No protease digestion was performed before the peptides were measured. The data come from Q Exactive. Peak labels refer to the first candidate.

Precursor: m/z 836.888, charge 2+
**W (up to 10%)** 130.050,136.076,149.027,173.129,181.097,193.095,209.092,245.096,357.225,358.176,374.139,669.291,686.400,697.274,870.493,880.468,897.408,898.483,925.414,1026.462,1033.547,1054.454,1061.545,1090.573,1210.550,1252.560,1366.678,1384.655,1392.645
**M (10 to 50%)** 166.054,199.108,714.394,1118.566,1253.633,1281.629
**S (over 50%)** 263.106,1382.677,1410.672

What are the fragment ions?
136.076: imm Y
166.054: y1
173.129: a2
199.108: y2-64
245.096: y2-18
263.106: y2
357.225: b3
358.176: internal PPY
374.139: y3-18
686.400: a6
714.394: b6
880.468: b8-18
898.483: b8
1033.547: a9
1061.545: b9
1090.573: a10
1118.566: b10
1252.560: y11-64
1253.633: a11
1281.629: b11
1382.677: a12
1410.672: b12

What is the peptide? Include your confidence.
SIRPPYPSYGYEPM[+15.9949]
Confidence: almost certain, 99%

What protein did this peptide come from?
Amelogenin, X isoform (AMELX, Q99217), residues 44 to 57.

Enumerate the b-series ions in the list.
b3, b6, b8, b9, b10, b11 and b12.

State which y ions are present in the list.
y1 and y2.

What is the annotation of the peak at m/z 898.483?
The identity of the m/z 898.483 peak is b8: the first 8 residues (SIRPPYPS), charge 1+.